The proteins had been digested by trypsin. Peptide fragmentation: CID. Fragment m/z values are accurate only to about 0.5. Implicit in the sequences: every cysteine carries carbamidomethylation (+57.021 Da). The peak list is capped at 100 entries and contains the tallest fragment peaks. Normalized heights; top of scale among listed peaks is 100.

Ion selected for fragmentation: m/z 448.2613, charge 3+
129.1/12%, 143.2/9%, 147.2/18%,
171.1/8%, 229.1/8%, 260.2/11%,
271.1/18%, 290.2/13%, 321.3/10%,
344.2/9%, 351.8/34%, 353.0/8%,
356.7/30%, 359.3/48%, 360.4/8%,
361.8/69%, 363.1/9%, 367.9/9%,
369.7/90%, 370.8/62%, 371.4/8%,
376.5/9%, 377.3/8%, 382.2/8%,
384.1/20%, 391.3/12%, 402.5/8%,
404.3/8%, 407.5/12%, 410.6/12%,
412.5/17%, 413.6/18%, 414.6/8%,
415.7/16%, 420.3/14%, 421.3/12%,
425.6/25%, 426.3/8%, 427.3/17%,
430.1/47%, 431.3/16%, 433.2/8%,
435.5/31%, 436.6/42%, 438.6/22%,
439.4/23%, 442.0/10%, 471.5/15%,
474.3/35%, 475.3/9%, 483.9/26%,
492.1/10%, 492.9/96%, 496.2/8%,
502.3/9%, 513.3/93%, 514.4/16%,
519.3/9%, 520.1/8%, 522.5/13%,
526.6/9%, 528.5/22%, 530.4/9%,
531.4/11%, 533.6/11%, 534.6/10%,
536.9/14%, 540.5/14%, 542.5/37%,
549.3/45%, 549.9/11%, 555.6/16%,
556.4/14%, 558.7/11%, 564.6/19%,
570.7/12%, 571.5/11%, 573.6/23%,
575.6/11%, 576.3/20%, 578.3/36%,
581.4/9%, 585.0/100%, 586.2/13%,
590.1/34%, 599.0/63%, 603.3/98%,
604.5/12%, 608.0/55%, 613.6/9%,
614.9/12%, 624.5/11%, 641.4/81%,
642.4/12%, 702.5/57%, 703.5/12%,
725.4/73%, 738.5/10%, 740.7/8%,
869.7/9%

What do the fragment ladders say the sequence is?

Converting the precursor at m/z 448.2613 (3+) to neutral mass gives 1341.762 Da.

The y ladder begins at 19.018 (water plus a proton) and is read from the C-terminus:
y1 147.2: +128.2 = K/Q
y2 260.2: +113.0 = L/I
y3 359.3: +99.1 = V
y4 474.3: +115.0 = D
y5 603.3: +129.0 = E
y6 702.5: +99.2 = V
From the final y ion to the whole peptide (MH+): 640.3 = residues left unassigned

The b-ion series, read from the N-terminus, with a start of 1.007 (one proton):
b2 271.1: +270.1 = maybe N + R; order not shown
b4 513.3: +242.2 = maybe E + L/I, or K/Q + N; order not shown
b5 641.4: +128.1 = K/Q

That gives {270.1}{242.2}(K/Q)VEDVL(K/Q); these steps do not settle the rest. Mass does not tell L from I, so L stands for either.

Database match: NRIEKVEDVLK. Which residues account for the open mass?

270.1: NR, 270.144 by calculation
242.2: IE, 242.127 by calculation
Calculated mass 1341.762 Da; observed 1341.762 Da.

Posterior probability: 0.99
Explained peaks: 129.1 = y1-H2O, 147.2 = y1, 260.2 = y2, 271.1 = b2, 321.3 = b5^2, 351.8 = y6^2, 359.3 = y3, 360.4 = y3+i, 361.8 = b6-H2O^2 or b9^3, 404.3 = y10-H2O^3, 415.7 = y7^2, 426.3 = b7-H2O^2, 435.5 = b7^2, 474.3 = y4, 475.3 = y4+i, 492.9 = b8^2, 496.2 = b4-NH3, 513.3 = b4, 514.4 = b4+i, 536.9 = y9^2, 542.5 = b9^2, 599.0 = b10^2, 603.3 = y5, 604.5 = y5+i, 614.9 = y10^2, 641.4 = b5, 642.4 = b5+i, 702.5 = y6, 703.5 = y6+i